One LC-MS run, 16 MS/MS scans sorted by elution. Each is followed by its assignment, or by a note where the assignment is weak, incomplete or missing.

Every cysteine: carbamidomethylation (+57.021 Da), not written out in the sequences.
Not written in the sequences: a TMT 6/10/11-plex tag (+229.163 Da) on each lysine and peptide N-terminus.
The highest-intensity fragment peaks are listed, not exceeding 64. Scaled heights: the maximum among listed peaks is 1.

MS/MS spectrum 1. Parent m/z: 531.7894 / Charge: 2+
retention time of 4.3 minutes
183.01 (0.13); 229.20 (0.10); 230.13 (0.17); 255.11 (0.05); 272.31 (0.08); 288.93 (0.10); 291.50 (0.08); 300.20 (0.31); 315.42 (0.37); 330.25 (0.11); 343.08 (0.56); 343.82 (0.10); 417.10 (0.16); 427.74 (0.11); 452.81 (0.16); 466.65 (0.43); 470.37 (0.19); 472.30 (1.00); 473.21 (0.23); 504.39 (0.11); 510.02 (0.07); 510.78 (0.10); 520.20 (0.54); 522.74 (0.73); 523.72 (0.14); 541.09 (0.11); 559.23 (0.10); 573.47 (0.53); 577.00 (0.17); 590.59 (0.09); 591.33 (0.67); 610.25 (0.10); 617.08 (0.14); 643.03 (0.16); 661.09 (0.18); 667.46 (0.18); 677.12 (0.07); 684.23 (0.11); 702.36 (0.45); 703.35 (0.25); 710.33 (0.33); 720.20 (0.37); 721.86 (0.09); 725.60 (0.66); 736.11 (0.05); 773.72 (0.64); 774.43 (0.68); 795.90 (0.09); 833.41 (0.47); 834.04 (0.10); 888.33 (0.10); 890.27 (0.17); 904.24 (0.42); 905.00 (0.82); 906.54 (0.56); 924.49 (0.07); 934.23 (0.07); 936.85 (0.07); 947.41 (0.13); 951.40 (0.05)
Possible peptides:
* LESSGAGGR [fairly confident]
Marked peaks: 417.10 = y(5) | 472.30 = b(2) | 473.21 = b(2) 13C | 522.74 = parent-H2O++ | 559.23 = b(3) | 591.33 = y(7) | 720.20 = y(8) | 774.43 = b(6) | 888.33 = b(8)

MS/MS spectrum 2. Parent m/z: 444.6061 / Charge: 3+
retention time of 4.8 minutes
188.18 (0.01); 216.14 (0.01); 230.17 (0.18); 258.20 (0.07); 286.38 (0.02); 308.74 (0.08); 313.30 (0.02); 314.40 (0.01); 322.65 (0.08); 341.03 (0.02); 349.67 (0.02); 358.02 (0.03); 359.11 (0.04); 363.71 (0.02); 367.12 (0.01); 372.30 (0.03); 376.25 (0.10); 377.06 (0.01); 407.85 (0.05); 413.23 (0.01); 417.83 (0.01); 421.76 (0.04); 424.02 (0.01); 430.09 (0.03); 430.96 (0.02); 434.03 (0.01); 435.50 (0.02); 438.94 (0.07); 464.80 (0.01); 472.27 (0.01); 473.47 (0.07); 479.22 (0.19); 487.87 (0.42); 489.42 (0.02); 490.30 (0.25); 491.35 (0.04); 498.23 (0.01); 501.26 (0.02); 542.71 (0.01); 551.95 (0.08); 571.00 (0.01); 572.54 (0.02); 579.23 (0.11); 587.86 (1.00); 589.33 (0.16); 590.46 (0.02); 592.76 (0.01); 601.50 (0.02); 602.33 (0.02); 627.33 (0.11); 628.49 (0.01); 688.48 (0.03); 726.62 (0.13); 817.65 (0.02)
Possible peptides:
* EREVVNK [fairly confident]
Marked peaks: 258.20 = b(2)++ | 322.65 = b(3)++ | 359.11 = b(1) | 372.30 = b(4)++ | 376.25 = y(1) | 377.06 = y(1) 13C | 421.76 = b(5)++ | 479.22 = b(6)++ | 490.30 = y(2) | 491.35 = y(2) 13C | 589.33 = y(3) | 590.46 = y(3) 13C | 627.33 = b(3)-NH3 | 628.49 = b(3)-NH3 13C | 688.48 = y(4)

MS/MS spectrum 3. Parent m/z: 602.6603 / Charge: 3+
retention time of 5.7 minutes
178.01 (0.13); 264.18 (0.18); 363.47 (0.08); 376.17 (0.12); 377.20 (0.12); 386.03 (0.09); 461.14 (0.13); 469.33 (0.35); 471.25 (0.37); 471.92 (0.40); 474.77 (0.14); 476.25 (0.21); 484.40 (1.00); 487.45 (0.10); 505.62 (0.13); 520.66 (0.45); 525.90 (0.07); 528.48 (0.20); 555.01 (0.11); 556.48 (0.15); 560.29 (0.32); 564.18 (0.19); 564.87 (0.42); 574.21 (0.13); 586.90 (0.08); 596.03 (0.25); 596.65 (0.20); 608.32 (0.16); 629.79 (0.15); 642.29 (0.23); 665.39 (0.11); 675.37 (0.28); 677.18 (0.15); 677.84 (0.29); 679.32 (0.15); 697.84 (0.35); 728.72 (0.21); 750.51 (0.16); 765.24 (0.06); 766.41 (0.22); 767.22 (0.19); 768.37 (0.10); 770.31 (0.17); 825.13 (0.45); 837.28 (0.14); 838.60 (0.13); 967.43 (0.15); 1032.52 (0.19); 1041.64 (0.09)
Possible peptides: no confident match

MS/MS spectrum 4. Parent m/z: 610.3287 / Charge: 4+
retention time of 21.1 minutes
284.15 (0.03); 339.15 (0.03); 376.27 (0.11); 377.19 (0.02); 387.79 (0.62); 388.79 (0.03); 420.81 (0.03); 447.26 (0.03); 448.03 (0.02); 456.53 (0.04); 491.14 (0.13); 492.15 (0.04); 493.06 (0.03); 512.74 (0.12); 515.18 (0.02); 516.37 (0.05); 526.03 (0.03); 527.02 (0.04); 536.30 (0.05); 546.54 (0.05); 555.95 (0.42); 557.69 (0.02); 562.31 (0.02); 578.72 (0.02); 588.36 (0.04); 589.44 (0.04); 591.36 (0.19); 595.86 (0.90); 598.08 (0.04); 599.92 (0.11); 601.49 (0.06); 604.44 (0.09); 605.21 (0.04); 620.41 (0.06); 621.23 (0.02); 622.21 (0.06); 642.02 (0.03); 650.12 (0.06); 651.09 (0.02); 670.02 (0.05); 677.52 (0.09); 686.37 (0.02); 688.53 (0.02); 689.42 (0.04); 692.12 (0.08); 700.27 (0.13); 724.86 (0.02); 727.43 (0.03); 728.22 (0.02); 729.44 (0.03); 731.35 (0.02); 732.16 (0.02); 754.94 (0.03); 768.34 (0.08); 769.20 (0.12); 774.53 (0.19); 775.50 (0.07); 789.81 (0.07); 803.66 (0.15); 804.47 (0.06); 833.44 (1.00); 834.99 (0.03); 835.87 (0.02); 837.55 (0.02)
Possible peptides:
* ADSSSRGSGRHSSPAPAQPK [fairly confident]
Marked peaks: 376.27 = y(1) | 377.19 = y(1) 13C | 512.74 = y(8)++ | 595.86 = b(10)++ | 601.49 = y(3) | 677.52 = b(5) | 769.20 = y(5) | 803.66 = y(14)++ | 833.44 = b(6)

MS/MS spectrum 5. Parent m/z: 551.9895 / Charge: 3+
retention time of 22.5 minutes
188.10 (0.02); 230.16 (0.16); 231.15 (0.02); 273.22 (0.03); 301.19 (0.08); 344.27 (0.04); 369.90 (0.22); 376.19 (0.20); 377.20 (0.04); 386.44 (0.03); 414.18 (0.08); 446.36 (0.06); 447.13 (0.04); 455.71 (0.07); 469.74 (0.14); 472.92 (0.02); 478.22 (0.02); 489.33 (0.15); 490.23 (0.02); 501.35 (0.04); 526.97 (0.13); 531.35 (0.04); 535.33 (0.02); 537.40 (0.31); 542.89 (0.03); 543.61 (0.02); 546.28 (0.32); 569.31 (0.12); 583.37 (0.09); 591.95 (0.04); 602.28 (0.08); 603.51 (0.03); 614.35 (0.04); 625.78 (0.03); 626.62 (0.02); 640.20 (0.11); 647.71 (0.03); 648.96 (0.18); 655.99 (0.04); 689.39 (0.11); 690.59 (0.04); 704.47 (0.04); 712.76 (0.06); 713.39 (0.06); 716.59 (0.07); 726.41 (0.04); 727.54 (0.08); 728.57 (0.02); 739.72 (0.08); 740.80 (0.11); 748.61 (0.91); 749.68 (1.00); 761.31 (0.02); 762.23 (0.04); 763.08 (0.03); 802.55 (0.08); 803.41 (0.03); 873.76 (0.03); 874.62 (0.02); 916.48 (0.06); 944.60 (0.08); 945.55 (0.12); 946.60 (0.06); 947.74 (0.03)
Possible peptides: none found

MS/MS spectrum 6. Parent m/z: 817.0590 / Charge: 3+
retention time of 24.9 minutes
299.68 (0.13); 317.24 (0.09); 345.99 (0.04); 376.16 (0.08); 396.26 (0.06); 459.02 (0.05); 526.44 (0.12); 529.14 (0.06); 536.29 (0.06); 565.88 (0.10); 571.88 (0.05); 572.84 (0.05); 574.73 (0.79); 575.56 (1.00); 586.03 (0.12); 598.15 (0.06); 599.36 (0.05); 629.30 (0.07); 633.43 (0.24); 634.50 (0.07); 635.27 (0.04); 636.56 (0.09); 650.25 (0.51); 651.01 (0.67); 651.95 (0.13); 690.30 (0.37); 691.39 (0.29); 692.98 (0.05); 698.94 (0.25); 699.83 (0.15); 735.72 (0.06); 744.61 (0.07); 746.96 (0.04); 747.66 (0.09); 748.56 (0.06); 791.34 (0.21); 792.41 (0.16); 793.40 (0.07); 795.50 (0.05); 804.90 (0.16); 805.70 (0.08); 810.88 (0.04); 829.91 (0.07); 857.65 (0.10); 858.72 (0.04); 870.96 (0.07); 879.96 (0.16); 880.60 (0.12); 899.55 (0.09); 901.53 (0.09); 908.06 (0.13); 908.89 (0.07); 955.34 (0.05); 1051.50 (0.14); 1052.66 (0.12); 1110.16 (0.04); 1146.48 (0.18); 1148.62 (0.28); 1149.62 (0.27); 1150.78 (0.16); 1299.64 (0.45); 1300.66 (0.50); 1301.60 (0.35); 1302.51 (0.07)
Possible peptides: no peptide assigned

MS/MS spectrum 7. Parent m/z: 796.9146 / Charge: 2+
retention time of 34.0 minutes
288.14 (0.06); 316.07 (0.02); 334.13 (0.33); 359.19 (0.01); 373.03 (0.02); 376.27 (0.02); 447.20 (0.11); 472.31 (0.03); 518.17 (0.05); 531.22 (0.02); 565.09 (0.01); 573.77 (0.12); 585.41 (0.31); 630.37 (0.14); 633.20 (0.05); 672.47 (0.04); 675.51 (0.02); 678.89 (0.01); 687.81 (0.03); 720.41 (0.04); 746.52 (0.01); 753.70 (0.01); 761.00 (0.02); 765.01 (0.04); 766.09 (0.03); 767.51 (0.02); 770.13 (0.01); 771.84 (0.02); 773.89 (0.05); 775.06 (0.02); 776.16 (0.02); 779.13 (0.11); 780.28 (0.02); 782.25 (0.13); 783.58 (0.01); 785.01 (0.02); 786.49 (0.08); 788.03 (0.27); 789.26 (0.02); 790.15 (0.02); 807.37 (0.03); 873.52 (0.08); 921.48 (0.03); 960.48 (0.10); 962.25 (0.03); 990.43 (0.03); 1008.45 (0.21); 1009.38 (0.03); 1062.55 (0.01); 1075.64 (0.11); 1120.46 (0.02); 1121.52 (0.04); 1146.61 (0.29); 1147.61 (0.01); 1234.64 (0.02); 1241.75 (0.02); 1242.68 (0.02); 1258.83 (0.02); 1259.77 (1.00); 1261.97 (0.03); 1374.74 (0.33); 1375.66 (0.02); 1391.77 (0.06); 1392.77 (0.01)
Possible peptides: no reliable match

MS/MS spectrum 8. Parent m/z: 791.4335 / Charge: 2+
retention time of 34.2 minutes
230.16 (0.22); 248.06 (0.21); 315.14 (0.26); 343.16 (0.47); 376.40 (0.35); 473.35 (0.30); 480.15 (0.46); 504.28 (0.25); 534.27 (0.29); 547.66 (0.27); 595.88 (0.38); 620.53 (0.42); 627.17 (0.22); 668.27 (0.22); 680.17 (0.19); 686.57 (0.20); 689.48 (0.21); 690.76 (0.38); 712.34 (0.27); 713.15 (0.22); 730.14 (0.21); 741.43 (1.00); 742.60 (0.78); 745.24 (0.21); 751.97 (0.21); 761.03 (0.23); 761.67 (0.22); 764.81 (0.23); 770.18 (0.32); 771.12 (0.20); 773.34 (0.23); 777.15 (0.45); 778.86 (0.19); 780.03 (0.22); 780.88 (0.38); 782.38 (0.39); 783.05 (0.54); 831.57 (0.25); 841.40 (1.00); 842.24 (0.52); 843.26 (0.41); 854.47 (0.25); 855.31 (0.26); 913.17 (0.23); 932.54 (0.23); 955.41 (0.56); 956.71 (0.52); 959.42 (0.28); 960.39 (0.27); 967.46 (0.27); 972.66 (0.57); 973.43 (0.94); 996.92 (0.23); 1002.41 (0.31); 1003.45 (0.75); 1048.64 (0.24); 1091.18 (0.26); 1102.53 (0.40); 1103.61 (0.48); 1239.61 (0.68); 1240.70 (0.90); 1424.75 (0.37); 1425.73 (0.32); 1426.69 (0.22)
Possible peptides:
* IHFNPPLPMMR [leaning]
Marked peaks: 315.14 = a(1) | 343.16 = b(1) | 480.15 = b(2) | 534.27 = y(4) | 620.53 = y(10)++ | 741.43 = b(4) | 782.38 = parent-H2O++ | 841.40 = y(7) | 842.24 = y(7) 13C | 955.41 = y(8) | 1048.64 = b(7) | 1102.53 = y(9) | 1239.61 = y(10)

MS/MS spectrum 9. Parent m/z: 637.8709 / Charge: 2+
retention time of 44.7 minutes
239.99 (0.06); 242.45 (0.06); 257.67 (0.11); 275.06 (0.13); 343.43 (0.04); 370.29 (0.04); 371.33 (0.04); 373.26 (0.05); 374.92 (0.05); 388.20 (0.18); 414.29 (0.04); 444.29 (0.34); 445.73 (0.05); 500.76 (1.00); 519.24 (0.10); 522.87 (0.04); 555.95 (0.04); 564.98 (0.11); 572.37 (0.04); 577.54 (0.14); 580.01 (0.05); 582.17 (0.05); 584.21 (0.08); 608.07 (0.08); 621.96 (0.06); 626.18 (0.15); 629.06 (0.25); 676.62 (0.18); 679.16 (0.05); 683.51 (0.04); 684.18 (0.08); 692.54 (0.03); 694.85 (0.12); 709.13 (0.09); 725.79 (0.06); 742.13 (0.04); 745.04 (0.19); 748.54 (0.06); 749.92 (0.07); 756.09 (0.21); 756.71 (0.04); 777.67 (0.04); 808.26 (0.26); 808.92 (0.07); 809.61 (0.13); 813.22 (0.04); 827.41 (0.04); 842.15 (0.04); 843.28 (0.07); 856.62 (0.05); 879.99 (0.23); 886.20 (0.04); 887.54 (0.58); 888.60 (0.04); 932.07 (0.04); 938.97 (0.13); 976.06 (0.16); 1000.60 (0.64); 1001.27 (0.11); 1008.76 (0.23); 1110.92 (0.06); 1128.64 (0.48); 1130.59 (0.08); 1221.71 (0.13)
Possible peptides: none found

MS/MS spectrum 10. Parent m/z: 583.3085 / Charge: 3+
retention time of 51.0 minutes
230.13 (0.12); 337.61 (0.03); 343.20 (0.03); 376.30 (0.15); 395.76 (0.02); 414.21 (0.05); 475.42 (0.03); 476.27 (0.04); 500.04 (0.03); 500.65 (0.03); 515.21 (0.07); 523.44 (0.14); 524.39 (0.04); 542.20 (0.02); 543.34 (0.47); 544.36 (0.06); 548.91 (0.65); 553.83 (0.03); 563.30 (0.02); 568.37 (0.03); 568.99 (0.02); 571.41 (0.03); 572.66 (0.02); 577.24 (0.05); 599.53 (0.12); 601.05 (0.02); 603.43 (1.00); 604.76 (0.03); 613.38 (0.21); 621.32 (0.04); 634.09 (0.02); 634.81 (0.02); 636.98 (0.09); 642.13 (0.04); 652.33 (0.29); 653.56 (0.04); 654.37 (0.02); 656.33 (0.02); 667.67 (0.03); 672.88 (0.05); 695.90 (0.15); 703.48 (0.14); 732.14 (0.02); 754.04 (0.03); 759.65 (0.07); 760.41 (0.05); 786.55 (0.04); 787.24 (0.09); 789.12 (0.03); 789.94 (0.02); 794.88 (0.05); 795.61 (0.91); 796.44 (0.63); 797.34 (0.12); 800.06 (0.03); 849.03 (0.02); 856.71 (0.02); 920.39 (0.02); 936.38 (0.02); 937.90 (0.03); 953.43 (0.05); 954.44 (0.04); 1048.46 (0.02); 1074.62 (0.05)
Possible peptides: no reliable match

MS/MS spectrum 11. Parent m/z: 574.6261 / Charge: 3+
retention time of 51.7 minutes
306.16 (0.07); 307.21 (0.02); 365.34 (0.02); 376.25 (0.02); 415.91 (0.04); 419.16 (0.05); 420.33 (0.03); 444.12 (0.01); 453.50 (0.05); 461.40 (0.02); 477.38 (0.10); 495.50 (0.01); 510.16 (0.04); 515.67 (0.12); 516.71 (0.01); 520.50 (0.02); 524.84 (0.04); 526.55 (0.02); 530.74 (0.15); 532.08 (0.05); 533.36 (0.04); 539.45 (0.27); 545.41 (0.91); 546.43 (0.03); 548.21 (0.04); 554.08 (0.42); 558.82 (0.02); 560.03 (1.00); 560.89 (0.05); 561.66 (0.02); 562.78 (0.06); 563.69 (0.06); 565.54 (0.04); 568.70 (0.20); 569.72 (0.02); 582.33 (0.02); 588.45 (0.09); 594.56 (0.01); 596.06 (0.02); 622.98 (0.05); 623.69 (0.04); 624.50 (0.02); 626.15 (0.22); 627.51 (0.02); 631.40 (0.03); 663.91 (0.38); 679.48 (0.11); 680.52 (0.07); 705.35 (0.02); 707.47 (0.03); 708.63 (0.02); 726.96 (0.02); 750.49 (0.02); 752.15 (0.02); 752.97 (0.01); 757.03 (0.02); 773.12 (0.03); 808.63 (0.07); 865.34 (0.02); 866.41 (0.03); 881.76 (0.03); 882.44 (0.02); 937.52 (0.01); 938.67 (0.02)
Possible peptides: unknown

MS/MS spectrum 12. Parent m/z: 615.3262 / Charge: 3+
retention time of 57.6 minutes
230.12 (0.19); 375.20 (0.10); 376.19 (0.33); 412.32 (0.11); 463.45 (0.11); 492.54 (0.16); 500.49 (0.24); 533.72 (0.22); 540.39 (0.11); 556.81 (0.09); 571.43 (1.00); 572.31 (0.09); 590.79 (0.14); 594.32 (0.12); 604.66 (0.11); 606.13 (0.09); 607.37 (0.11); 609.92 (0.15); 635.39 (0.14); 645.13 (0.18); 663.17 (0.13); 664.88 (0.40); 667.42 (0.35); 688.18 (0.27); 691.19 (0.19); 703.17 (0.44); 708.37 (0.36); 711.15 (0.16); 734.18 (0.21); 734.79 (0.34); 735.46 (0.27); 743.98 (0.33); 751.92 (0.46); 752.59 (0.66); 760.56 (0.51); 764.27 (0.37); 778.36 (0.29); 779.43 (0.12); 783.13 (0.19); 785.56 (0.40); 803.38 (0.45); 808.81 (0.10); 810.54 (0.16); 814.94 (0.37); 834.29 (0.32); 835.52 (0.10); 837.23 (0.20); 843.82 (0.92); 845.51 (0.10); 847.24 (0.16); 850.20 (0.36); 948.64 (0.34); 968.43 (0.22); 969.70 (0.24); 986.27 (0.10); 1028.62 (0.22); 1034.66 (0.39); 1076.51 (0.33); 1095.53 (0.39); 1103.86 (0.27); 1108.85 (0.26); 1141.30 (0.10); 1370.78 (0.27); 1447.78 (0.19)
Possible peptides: none found

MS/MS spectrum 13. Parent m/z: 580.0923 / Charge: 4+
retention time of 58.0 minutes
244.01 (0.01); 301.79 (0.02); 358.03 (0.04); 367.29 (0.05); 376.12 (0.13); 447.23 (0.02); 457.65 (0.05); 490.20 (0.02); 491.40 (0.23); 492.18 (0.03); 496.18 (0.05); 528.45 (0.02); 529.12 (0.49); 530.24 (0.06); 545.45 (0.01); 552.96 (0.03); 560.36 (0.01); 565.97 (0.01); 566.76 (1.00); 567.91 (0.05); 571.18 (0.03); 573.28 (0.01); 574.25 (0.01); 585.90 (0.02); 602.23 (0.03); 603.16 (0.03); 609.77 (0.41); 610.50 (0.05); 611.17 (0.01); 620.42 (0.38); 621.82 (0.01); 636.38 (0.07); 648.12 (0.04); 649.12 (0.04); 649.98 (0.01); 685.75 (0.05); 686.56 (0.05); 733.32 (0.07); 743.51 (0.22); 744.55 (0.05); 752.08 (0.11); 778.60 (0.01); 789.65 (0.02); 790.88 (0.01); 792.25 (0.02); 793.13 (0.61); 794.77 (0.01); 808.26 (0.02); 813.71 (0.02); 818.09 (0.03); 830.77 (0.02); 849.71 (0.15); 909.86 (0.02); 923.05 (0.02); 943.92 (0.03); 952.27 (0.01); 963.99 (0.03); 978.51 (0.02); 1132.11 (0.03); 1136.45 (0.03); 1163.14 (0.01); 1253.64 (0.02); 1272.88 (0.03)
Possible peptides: unassigned

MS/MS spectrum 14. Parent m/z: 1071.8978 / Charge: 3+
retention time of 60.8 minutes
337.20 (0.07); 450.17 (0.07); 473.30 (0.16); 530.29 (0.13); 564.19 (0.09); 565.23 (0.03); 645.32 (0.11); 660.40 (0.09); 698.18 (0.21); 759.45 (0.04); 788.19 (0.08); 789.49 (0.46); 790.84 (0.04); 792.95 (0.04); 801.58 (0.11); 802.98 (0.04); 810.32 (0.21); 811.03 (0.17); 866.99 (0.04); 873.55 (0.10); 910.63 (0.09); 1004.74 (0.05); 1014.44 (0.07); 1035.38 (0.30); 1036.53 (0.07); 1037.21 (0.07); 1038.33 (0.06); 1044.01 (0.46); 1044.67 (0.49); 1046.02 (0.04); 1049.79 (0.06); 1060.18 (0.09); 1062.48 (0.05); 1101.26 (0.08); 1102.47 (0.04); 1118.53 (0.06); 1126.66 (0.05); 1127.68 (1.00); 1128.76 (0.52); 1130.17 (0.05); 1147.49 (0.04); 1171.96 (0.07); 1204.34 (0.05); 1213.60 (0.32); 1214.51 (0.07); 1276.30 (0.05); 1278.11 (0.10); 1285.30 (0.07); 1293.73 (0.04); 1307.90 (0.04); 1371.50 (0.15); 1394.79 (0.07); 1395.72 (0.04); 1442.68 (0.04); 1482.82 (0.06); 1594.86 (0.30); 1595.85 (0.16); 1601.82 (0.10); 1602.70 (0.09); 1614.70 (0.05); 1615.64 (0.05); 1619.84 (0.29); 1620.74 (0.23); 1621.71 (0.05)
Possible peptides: unassigned

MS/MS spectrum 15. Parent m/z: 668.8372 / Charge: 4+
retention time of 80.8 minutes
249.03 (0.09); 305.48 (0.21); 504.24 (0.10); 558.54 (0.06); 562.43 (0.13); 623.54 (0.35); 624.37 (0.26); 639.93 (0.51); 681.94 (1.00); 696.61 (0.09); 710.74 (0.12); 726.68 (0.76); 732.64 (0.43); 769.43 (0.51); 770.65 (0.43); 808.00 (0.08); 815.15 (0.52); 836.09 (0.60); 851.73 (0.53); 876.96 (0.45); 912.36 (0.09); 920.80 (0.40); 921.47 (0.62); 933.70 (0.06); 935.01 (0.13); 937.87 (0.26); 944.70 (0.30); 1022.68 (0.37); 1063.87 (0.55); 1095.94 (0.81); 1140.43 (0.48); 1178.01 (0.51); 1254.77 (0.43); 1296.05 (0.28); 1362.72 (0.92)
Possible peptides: unidentified

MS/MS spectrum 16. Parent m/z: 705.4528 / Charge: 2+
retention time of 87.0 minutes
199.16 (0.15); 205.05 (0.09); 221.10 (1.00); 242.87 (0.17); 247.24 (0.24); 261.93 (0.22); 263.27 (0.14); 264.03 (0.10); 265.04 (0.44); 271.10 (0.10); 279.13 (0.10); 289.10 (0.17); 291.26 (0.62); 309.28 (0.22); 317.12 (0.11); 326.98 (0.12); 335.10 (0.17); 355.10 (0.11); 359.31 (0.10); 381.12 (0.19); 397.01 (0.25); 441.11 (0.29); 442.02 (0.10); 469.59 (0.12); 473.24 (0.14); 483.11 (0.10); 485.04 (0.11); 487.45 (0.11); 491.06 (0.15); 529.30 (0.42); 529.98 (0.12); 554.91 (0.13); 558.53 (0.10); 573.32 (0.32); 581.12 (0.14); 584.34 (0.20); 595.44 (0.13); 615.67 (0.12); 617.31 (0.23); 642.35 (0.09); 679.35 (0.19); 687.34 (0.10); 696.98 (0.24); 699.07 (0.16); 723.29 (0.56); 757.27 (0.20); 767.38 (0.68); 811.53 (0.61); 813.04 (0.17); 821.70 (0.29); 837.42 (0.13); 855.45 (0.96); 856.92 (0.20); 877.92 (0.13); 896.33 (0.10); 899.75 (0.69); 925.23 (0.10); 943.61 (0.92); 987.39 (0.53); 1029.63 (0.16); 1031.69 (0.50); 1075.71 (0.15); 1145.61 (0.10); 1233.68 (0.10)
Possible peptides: no reliable match

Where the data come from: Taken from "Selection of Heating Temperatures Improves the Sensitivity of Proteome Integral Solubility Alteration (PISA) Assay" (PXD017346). Material from Homo sapiens was analysed. The study evaluates how the choice of heating temperatures affects the sensitivity of the proteome integral solubility alteration (PISA) thermal shift assay. Human cell line lysate was treated with a ligand (here 10 mM NAD) or control, heated at selected temperatures (52 and 54 °C), and the soluble fractions were compared by TMT-based quantitative proteomics. The sample: material: cell line lysate. Peptides were produced with trypsin as the protease. Data were collected with CID fragmentation on Orbitrap Fusion. Fragment tolerance: 0.5 m/z.